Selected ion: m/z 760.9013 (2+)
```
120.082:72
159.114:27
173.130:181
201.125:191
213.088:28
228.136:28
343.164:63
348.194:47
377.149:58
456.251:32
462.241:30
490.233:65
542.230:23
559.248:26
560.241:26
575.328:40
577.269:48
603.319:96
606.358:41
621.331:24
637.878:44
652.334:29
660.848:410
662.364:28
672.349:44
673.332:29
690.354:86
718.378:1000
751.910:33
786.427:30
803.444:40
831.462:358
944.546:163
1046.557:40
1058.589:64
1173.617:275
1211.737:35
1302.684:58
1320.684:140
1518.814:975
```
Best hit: SIFN(deam)NIIPSSTGAAK - fairly high, 90%; or SIFNN(deam)IIPSSTGAAK - very low, 10%
The site of the modification is ambiguous.
Modifications: deamidation on N4; Precursor mass error: -0.1 ppm; Protein: Glyceraldehyde-3-phosphate dehydrogenase (A0A0B6VT90); Residues: 199-213; Residues the ladder does not order: S1-I2, P8-K15
Annotation for the first candidate: F immonium = 120.082; a_2 = 173.130; b_2 = 201.125; int NI = 228.136; int N(deam)NI = 343.164; b_3 = 348.194; int FN(deam)N = 377.149; int N(deam)NII = 456.251; int IFN(deam)N = 490.233; b_5-NH3 = 560.241; b_5 = 577.269; y_7-H2O = 603.319; y_13-NH3^2+ = 652.334; y_13^2+ = 660.848; a_6 = 662.364; b_6 = 690.354; y_8 = 718.378; y_9 = 831.462; y_10 = 944.546; y_11 = 1058.589; y_12 = 1173.617; y_13-H2O = 1302.684; y_13 = 1320.684

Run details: The sample material stems from Diplonema papillatum. Protein digestion was performed with trypsin. Measurements were performed with LTQ Orbitrap Elite as the instrument. The software merged each recognised isotope cluster into one peak at charge 1.